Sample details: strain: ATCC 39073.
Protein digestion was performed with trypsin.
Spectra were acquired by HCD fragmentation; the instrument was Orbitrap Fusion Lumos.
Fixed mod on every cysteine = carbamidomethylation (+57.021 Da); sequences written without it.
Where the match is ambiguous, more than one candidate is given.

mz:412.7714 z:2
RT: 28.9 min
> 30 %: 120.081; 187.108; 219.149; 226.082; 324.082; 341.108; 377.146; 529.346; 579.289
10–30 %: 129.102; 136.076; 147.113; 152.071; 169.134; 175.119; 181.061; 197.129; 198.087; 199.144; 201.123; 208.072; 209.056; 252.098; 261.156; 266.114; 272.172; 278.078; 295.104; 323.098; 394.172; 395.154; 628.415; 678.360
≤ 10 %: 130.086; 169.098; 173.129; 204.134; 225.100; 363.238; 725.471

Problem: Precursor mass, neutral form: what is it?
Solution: It is 823.528 Da, since (m/z − 1.00728) × 2 gives that value.

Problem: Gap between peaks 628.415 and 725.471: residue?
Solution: A residue mass of 97.053, that of proline (P), matches the observed gap of 97.056.

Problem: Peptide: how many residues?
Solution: 8 residues in total.

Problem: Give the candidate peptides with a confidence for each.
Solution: VPVGVVVR (prob. 95%)

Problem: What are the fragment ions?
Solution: 175.12 = y1; 529.35 = y5; 628.42 = y6; 725.47 = y7; 363.24 = y7++; 197.13 = b2; 169.13 = a2